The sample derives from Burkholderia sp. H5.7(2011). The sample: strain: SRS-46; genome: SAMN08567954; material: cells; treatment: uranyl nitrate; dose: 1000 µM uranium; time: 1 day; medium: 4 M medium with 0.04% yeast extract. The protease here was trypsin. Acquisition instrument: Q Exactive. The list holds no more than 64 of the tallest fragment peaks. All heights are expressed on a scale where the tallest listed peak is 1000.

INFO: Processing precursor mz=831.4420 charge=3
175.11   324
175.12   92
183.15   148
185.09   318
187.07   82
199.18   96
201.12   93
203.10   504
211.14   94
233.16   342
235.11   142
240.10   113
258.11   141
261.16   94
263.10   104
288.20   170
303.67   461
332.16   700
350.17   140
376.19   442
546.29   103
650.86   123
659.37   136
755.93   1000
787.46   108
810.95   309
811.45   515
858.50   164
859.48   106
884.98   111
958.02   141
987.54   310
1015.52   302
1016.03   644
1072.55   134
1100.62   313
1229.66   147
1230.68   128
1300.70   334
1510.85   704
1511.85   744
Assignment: TTFLDFEQPIAELEAKIEELR - 99%
Elemental formula: C113H178N26O37; Theoretical neutral mass: 2491.2846 Da; Intensity explained: 87%; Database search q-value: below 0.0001; Neutral mass: 2491.304 Da; Stretches of unproven order: F6-Q8, P9-I10
Peaks accounted for: 755.93 y13++, 1511.85 y13 iso1, 1510.85 y13, 332.16 b3-H2O, 1016.03 y17++ iso1, 811.45 y14-NH3++, 203.10 b2, 376.19 FLD internal, 233.16 FL-CO internal, 1300.70 y11, 175.11 a2, 185.09 b2-H2O, 1100.62 y9, 987.54 y8, 810.95 y14-H2O++, 1015.52 y17++, 288.20 y2, 858.50 y7, 183.15 PI-CO internal, 1229.66 y10, 235.11 DF-CO internal, 958.02 y16++, 350.17 b3, 659.37 y5, 650.86 y11++, 787.46 y6, 263.10 DF internal, 546.29 y4, 211.14 PI internal, 261.16 FL internal, 175.12 y1